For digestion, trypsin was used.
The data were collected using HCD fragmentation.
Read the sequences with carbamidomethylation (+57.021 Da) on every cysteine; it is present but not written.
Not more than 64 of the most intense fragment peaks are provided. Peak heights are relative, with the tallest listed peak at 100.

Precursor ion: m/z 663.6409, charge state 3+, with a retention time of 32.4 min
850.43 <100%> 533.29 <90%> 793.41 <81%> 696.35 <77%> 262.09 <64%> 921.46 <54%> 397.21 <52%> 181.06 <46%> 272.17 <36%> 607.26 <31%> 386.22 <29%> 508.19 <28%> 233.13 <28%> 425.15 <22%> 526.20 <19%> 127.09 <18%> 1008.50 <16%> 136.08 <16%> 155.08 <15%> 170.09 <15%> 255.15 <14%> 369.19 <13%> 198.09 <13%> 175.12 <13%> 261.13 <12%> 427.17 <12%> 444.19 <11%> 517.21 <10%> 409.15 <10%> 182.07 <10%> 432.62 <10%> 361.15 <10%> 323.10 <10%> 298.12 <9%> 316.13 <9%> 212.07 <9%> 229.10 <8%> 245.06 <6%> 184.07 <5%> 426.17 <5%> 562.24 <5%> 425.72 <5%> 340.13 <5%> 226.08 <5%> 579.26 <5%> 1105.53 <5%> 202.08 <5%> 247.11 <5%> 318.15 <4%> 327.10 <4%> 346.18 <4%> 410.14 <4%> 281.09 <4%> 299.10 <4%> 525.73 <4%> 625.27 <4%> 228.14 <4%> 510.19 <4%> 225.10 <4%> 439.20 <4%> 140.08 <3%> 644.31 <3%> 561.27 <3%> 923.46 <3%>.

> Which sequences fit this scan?
NM(+15.99)YTVQNNSAGPYFNPR
Certainty: 99%

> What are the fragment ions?
ion	m/z
y7	850.43
y4	533.29
y6	793.41
y5	696.35
b2	262.09
y8	921.46
y6++	397.21
y2	272.17
b5-H2O	607.26
y3	386.22
b4-H2O	508.19
internal PY-CO	233.13
b3	425.15
b4	526.20
internal GP-CO	127.09
y9	1008.50
Imm-Y	136.08
internal GP	155.08
y2-NH3	255.15
y3-NH3	369.19
b2-CH4SO	198.09
y1	175.12
internal PY	261.13
b3-CH4SO	361.15
internal NNS-H2O	298.12
internal NNS	316.13
internal NN	229.10
b2-NH3	245.06
internal NS-H2O	184.07
y7++	425.72
internal NS	202.08
internal GPY	318.15
b5	625.27
internal VQ	228.14

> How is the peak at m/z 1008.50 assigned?
You are looking at y9 at m/z 1008.50, which corresponds to the last 9 residues (SAGPYFNPR), charge 1+.